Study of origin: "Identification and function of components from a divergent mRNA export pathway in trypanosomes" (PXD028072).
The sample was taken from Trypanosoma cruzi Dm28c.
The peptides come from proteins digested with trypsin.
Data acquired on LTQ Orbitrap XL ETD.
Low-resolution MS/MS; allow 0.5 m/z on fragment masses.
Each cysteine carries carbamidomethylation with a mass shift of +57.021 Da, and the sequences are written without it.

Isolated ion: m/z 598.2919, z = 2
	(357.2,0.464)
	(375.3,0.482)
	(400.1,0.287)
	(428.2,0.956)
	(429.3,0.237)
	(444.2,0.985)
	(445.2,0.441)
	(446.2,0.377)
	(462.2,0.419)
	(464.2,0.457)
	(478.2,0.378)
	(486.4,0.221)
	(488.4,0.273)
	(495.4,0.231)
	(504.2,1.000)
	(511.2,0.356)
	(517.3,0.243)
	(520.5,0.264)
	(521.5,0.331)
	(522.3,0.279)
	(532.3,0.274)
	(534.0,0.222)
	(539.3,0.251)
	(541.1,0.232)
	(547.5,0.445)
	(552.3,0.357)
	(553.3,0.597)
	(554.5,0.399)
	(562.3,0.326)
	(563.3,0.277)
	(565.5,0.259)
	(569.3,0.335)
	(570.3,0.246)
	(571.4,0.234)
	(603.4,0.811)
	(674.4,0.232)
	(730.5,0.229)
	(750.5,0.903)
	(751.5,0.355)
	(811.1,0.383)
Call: EMNAFVESLR
How sure: 99%
PTMs: none; Formula: C51H82N14O17S; Calculated monoisotopic mass: 1194.5703 Da; Intensity explained: 37%; Bond coverage: 5 of 9; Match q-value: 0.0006; From protein: Dynamin-like protein (TCDM_12808, V5CK09); Residues: 472-481; Protein's organism: Trypanosoma cruzi; Order not shown by the fragments: M2-A4, S8-R10
Assignments: b3-H2O (357.2), y3 (375.3), b4-H2O (428.2), b4-H2O M+1 (429.3), y4-H2O (486.4), y4 (504.2), y9 2+ (534.0), y5 (603.4), b6-H2O (674.4), y6 (750.5), y6 M+1 (751.5)